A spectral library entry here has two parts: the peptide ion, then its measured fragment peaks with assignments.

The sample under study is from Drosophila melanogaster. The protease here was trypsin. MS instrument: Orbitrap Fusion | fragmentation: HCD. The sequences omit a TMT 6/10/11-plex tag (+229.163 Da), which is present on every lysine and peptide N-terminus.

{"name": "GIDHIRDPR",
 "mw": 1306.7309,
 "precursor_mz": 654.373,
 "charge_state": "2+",
 "mass": [158.092, 175.119, 230.170, 248.181, 254.161, 255.145, 272.171, 273.212, 274.187, 287.191, 372.280, 376.275, 381.164, 398.260, 450.293, 480.232, 515.302, 518.790, 522.278, 572.371, 576.321, 623.882, 624.357, 637.317, 645.385, 645.859, 652.361, 765.444, 793.442, 879.524, 904.519, 921.547, 938.573, 947.561, 964.589, 1018.562, 1019.546, 1036.573, 1148.660, 1149.662],
 "rel": [3, 40, 13, 4, 3, 7, 100, 4, 14, 2, 4, 3, 8, 7, 5, 3, 15, 4, 15, 5, 3, 2, 2, 7, 3, 2, 6, 3, 3, 2, 2, 5, 2, 2, 19, 3, 9, 44, 2, 4],
 "ann": ["y1-NH3", "y1", "tag ion", "", "y2-H2O", "y2-NH3", "y2", "", "", "b1", "a2", "", "", "", "", "", "b3", "b7²⁺", "int. DHIR", "", "", "", "", "", "", "precursor-NH3²⁺", "b4", "b5", "y6", "", "b6-NH3", "b6", "", "", "", "b7-H2O", "b7-NH3", "b7", "", ""]}
Confidence: 99%